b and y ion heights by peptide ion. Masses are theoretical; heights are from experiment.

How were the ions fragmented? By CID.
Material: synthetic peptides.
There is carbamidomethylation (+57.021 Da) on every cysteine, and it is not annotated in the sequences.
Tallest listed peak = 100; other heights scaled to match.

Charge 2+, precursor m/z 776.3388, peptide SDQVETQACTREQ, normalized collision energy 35
276.119 [6] [y2] 331.125 [26] [b3] 430.193 [27] [b4] 432.220 [45] [y3]
446.701 [2] [y7²⁺] 497.225 [2] [y8²⁺] 533.268 [67] [y4] 559.236 [44] [b5]
638.783 [28] [b11²⁺] 660.284 [27] [b6] 675.309 [32] [y11²⁺] 693.298 [88] [y5]
703.304 [81] [b12²⁺] 732.823 [4] [y12²⁺] 764.336 [58] [y6] 788.342 [12] [b7]
859.379 [54] [b8] 892.394 [62] [y7] 993.442 [100] [y8] 1019.410 [31] [b9]
1120.458 [27] [b10] 1122.484 [76] [y9] 1221.553 [22] [y10] 1276.559 [75] [b11]
1405.601 [45] [b12]

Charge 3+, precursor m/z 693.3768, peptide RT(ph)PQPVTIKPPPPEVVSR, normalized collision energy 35
230.648 [2] [y4²⁺] 262.151 [4] [y2] 282.121 [2] [b4²⁺] 295.169 [2] [y5²⁺]
330.647 [2] [b5²⁺] 338.122 [20] [b2] 343.695 [8] [y6²⁺] 361.219 [3] [y3]
380.181 [3] [b6²⁺] 392.222 [31] [y7²⁺] 430.705 [6] [b7²⁺] 440.748 [27] [y8²⁺]
460.288 [9] [y4] 487.247 [4] [b8²⁺] 489.274 [87] [y9²⁺] 551.294 [15] [b9²⁺]
553.322 [9] [y10²⁺] 563.234 [15] [b4] 589.330 [10] [y5] 599.821 [48] [b10²⁺]
609.864 [7] [y11²⁺] 648.347 [13] [b11²⁺] 686.383 [9] [y6] 709.922 [3] [y13²⁺]
745.400 [4] [b13²⁺] 758.448 [4] [y14²⁺] 759.355 [14] [b6] 783.436 [19] [y7]
809.921 [5] [b14²⁺] 822.478 [4] [y15²⁺] 859.456 [3] [b15²⁺] 860.403 [8] [b7]
871.004 [73] [y16²⁺] 880.489 [27] [y8] 908.990 [3] [b16²⁺] 952.506 [5] [b17²⁺]
961.511 [1] [y17²⁺] 973.487 [17] [b8] 977.541 [100] [y9] 1101.582 [30] [b9]
1105.636 [7] [y10] 1198.634 [4] [b10] 1218.720 [2] [y11]

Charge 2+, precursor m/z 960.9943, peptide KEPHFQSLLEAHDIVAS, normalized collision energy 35
492.257 [1] [b4] 639.325 [4] [b5] 640.835 [2] [b11²⁺] 641.325 [4] [y6]
641.836 [2] [y12²⁺] 709.365 [5] [b12²⁺] 712.362 [4] [y7] 767.383 [33] [b6]
783.899 [2] [y14²⁺] 823.420 [57] [b14²⁺] 832.426 [25] [y15²⁺] 841.405 [3] [y8]
854.416 [2] [b7] 872.954 [99] [b15²⁺] 896.947 [5] [y16²⁺] 908.473 [100] [b16²⁺]
1067.573 [2] [y10] 1080.584 [6] [b9] 1154.605 [3] [y11] 1209.626 [8] [b10]
1280.663 [5] [b11] 1282.664 [3] [y12] 1417.722 [2] [b12] 1429.732 [2] [y13]
1532.749 [1] [b13] 1663.844 [2] [y15]

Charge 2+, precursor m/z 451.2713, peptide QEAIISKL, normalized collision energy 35
258.108 [1] [b2] 260.197 [2] [y2] 329.146 [2] [b3] 347.229 [10] [y3]
385.724 [5] [b7²⁺] 442.230 [100] [b4] 460.313 [16] [y4] 573.397 [1] [y5]
644.434 [3] [y6]

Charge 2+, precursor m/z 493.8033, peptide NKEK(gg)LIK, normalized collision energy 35
147.113 [11] [y1] 243.145 [15] [b2] 260.197 [13] [y2] 364.208 [3] [b5²⁺]
372.188 [19] [b3] 373.281 [11] [y3] 420.751 [9] [b6²⁺] 436.782 [100] [y6²⁺]
614.326 [12] [b4] 615.419 [61] [y4] 727.410 [27] [b5] 744.461 [88] [y5]
840.494 [65] [b6] 872.556 [2] [y6]

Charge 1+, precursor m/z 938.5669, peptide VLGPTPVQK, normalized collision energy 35
275.171 [1] [y2] 367.234 [1] [b4] 468.282 [2] [b5] 471.293 [62] [y4]
565.334 [3] [b6] 572.340 [2] [y5] 664.403 [22] [b7] 669.393 [13] [y6]
726.414 [100] [y7] 792.461 [18] [b8] 839.499 [9] [y8]

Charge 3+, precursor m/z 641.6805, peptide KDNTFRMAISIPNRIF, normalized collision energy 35
244.129 [1] [b2] 323.687 [14] [y5²⁺] 380.229 [2] [y6²⁺] 381.698 [2] [b6²⁺]
435.271 [3] [y3] 447.219 [2] [b7²⁺] 459.220 [1] [b4] 482.737 [10] [b8²⁺]
515.806 [2] [y9²⁺] 539.279 [24] [b9²⁺] 549.314 [18] [y4] 581.326 [10] [y10²⁺]
582.795 [16] [b10²⁺] 606.288 [5] [b5] 646.367 [29] [y5] 659.377 [2] [y11²⁺]
732.911 [7] [y12²⁺] 744.885 [2] [b13²⁺] 759.451 [9] [y6] 762.389 [2] [b6]
783.435 [7] [y13²⁺] 822.936 [4] [b14²⁺] 840.456 [32] [y14²⁺] 846.483 [22] [y7]
879.478 [28] [b15²⁺] 893.430 [2] [b7] 897.970 [100] [y15²⁺] 959.567 [4] [y8]
964.467 [3] [b8] 1077.551 [3] [b9] 1164.583 [2] [b10] 1277.667 [3] [b11]

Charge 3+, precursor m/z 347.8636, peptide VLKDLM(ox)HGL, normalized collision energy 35
132.102 [1] [y1] 213.160 [4] [b2] 293.655 [1] [y5²⁺] 415.215 [64] [y7²⁺]
427.234 [2] [b7²⁺] 455.744 [9] [b8²⁺] 456.282 [5] [b4] 471.758 [100] [y8²⁺]
701.329 [2] [y6]

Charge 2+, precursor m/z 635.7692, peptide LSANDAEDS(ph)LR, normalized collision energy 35
201.123 [13] [b2] 272.160 [8] [b3] 288.203 [35] [y2] 386.203 [24] [b4]
443.171 [4] [y7²⁺] 455.201 [40] [y3] 500.193 [10] [y8²⁺] 501.230 [69] [b5]
535.711 [85] [y9²⁺] 570.228 [98] [y4] 572.267 [40] [b6] 579.227 [66] [y10²⁺]
699.271 [40] [y5] 701.310 [17] [b7] 770.308 [100] [y6] 816.337 [35] [b8]
885.335 [89] [y7] 983.335 [6] [b9] 999.378 [55] [y8] 1070.415 [54] [y9]
1096.419 [5] [b10] 1157.447 [11] [y10]

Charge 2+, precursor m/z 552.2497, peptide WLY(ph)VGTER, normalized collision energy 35
175.119 [1] [y1] 300.171 [14] [b2] 304.162 [2] [y2] 405.209 [3] [y3]
459.210 [3] [y7²⁺] 462.231 [21] [y4] 543.200 [44] [b3] 561.299 [27] [y5]
642.269 [8] [b4] 699.290 [1] [b5] 804.329 [100] [y6] 917.413 [12] [y7]
929.380 [1] [b7]

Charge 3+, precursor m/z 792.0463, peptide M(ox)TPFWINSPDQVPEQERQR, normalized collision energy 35
249.090 [2] [b2] 459.279 [1] [y3] 471.741 [9] [y7²⁺] 493.212 [1] [b4]
521.275 [1] [y8²⁺] 585.305 [8] [y9²⁺] 679.291 [4] [b5] 691.345 [5] [y11²⁺]
716.380 [2] [y5] 734.861 [10] [y12²⁺] 792.375 [2] [b6] 848.424 [36] [y14²⁺]
906.418 [1] [b7] 941.464 [25] [y15²⁺] 942.475 [7] [y7] 1014.998 [16] [y16²⁺]
1063.524 [100] [y17²⁺] 1114.048 [2] [y18²⁺]

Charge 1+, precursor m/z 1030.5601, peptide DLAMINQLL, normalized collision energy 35
431.196 [3] [b4] 487.287 [6] [y4] 544.280 [6] [b5] 600.372 [6] [y5]
658.323 [4] [b6] 731.412 [6] [y6] 786.381 [28] [b7] 802.449 [6] [y7]
899.466 [100] [b8]

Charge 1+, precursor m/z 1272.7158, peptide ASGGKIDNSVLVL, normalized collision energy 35
401.214 [1] [b5] 514.298 [8] [b6] 629.325 [8] [b7] 743.368 [4] [b8]
830.400 [4] [b9] 929.469 [20] [b10] 1000.604 [1] [y9] 1042.553 [27] [b11]
1057.625 [1] [y10] 1114.647 [4] [y11] 1141.621 [100] [b12]